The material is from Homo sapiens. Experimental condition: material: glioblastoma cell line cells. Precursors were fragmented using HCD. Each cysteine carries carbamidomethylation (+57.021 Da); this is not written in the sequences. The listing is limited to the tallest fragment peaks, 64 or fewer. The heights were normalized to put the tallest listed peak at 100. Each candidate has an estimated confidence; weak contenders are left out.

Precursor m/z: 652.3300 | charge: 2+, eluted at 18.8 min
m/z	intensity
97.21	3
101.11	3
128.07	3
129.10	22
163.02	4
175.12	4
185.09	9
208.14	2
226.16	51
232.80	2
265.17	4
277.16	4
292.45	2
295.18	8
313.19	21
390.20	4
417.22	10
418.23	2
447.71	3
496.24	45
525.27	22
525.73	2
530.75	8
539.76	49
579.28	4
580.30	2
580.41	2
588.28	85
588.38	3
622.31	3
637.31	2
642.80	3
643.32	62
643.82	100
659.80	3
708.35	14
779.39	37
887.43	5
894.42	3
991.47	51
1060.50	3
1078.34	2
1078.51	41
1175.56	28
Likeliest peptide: KPSPDAGPHGQGR 99%
Modified residues: none | Formula: C54H86N20O18 | Calculated monoisotopic mass: 1302.6429 Da | Error: +2.0 ppm | Backbone bonds with an ion: 8 of 12 | Protein match: Reticulocalbin-3 (RCN3, Q96D15) | Taxon: Homo sapiens | Precursor neutral mass: 1302.645 Da | Order not shown by the fragments: G7-H9, G10-G12
Annotated peaks: 101.11 a1, 175.12 y1, 185.09 internal PS, 208.14 b2-H2O, 226.16 b2, 295.18 b3-H2O, 313.19 b3, 390.20 y8++, 417.22 y4, 496.24 y10++, 525.27 b5, 530.75 y11-H2O++, 539.76 y11++, 588.28 y12++, 643.32 precursor-H2O++, 643.82 precursor-NH3++, 708.35 y7, 779.39 y8, 894.42 y9, 991.47 y10, 1060.50 y11-H2O, 1078.51 y11, 1175.56 y12